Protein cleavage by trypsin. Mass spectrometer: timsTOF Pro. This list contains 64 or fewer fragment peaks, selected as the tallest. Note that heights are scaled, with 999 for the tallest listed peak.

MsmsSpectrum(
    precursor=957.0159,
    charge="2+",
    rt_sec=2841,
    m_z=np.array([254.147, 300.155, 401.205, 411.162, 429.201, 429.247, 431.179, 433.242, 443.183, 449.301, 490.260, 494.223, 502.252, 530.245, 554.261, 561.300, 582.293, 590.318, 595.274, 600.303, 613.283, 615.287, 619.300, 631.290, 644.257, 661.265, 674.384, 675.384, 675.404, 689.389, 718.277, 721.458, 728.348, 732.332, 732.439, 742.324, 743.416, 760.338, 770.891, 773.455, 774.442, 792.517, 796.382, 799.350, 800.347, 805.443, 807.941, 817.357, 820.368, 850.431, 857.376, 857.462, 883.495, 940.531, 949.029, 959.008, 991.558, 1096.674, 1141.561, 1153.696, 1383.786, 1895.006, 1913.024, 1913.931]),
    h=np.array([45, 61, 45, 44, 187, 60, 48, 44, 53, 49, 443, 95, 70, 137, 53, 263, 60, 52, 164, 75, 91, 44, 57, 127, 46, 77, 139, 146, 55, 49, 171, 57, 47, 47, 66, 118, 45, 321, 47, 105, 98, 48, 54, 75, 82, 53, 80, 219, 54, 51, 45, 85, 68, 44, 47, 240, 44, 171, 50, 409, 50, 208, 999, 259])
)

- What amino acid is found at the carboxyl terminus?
  Residue: lysine (K).

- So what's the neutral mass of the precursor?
  1912.017 Da, from (m/z − 1.00728) × 2.

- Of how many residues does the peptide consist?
  20 amino acid residues.

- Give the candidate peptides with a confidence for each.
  {"EAVETTEGPLLVLAGAGTGK": "confident"}

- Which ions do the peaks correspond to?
  b3 = 300.155 | a4 = 401.205 | b4 = 429.201 | y5 = 433.242 | y6 = 490.260 | a5 = 502.252 | b5 = 530.245 | y7 = 561.300 | b6-H2O = 613.283 | b6 = 631.290 | y8 = 674.384 | b7-H2O = 742.324 | b7 = 760.338 | y9 = 773.455 | b8-H2O = 799.350 | b8 = 817.357 | y19-H2O 2+ = 883.495 | y12 = 1096.674 | y13 = 1153.696 | y15 = 1383.786 | p = 1913.024

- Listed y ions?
  y5, y6, y7, y8, y9, y12, y13 and y15.

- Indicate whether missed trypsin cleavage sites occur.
  No site was missed.